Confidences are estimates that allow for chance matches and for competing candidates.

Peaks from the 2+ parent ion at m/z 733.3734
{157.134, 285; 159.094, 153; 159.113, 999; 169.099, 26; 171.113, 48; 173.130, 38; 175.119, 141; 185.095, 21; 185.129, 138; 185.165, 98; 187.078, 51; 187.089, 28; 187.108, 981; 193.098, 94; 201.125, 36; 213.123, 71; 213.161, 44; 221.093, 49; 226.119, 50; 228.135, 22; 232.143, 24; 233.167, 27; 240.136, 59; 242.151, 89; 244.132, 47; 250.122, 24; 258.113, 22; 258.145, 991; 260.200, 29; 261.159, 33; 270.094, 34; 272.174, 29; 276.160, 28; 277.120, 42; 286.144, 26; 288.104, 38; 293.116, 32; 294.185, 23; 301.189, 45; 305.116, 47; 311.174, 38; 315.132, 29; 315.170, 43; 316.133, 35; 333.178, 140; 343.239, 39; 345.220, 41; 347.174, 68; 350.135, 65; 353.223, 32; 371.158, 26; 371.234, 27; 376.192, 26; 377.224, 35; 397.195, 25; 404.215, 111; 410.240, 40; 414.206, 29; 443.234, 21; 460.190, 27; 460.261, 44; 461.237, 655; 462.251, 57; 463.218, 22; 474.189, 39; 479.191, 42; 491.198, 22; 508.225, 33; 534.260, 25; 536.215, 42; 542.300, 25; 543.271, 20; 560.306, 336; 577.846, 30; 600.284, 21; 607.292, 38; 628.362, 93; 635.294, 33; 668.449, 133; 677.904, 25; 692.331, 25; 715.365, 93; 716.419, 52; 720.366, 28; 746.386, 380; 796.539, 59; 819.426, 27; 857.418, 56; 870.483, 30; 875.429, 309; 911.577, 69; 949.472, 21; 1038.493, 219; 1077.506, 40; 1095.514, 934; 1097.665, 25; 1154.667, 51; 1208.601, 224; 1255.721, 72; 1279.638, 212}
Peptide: SVALGYEWVGAGEK 0.75; alternatively another sequence or form 0.25
Identified fragments: 157.134 (internal-AL-CO), 159.094 (immonium W), 159.113 (a2+), 169.099 (b2-H2O+), 171.113 (internal-VA), 185.129 (internal-AL), 187.108 (b2+), 193.098 (internal-GY-CO), 221.093 (internal-GY), 228.135 (internal-VGA), 240.136 (b3-H2O+), 242.151 (internal-ALG), 258.145 (b3+), 293.116 (internal-YE), 315.132 (internal-GAGE), 315.170 (y3-H2O+), 316.133 (internal-EW), 333.178 (y3+), 350.135 (internal-GYE), 353.223 (b4-H2O+), 371.234 (b4+), 404.215 (y4+), 410.240 (b5-H2O+), 461.237 (y5+), 463.218 (internal-LGYE), 479.191 (internal-YEW), 536.215 (internal-GYEW), 542.300 (y6-H2O+), 560.306 (y6+), 720.366 (b7+), 746.386 (y7+), 857.418 (y8-H2O+), 875.429 (y8+), 1038.493 (y9+), 1077.506 (y10-H2O+), 1095.514 (y10+), 1208.601 (y11+), 1279.638 (y12+)

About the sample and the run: Biological source: Bombyx mori. The sample: material: whole animal; time: pupa, day 3 post-pupation; stage: pupa. Protein digestion was performed with trypsin. Tandem mass spectra were obtained on Orbitrap Exploris 480 by means of HCD fragmentation.